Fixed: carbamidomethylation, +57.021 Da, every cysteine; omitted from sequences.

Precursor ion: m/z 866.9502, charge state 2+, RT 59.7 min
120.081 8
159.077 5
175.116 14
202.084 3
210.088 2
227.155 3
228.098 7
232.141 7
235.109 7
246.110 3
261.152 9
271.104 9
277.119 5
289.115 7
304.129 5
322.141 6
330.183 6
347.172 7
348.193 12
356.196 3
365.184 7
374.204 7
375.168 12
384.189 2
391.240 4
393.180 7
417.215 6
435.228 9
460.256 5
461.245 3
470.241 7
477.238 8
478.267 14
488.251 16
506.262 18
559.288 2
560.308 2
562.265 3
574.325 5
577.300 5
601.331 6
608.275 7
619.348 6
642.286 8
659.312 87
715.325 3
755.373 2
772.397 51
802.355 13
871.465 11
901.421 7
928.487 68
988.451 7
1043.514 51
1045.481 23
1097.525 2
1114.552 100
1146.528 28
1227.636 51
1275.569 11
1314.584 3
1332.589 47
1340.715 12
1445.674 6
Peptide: ASSFLIADGVLPSNEGR
How sure: 0.99
Competing matches: none found
Mods: none
Elemental formula: C75H121N21O26
Precursor neutral mass: 1731.886 Da
Order not shown by the fragments: A1-S2, S13-E15
Annotation: y1 +R at 175.116 | y2 +G at 232.141 | y5 +SNE at 562.265 | y6 +P at 659.312 | y7 +L at 772.397 | y8 +V at 871.465 | y9 +G at 928.487 | y10 +D at 1043.514 | y11 +A at 1114.552 | y12 +I at 1227.636 | y13 +L at 1340.715 | b2 +AS at 159.077 | b3 +S at 246.110 | b4 +F at 393.180 | b5 +L at 506.262 | b6 +I at 619.348 | y6-NH3 at 642.286 | y7-NH3 at 755.373 | y11-NH3 at 1097.525 | b3-H2O at 228.098 | b4-H2O at 375.168 | b5-H2O at 488.251 | b6-H2O at 601.331 | a4 at 365.184 | a5 at 478.267 | int. SF at 235.109 | int. SSF-H2O at 304.129 | int. SSF at 322.141 | int. SFL-H2O at 330.183 | int. SFL at 348.193 | int. SSFL at 435.228 | immonium F at 120.081
Further peaks fit a co-eluting peptide: SGGSLGETGSVSFMFDR (2+), giving b3 at 202.084 | b4 at 289.115 | y5 at 715.325 | y6 at 802.355 | y7 at 901.421 | y9 at 1045.481 | y10 at 1146.528 | y11 at 1275.569 | y12 at 1332.589 | y13 at 1445.674

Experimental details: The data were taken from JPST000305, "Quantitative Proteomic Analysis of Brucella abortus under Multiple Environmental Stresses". Sample origin: Brucella abortus. Conditions of this sample: strain: 104-M; material: cells. Proteolysis was carried out with trypsin. Instrument = Q Exactive.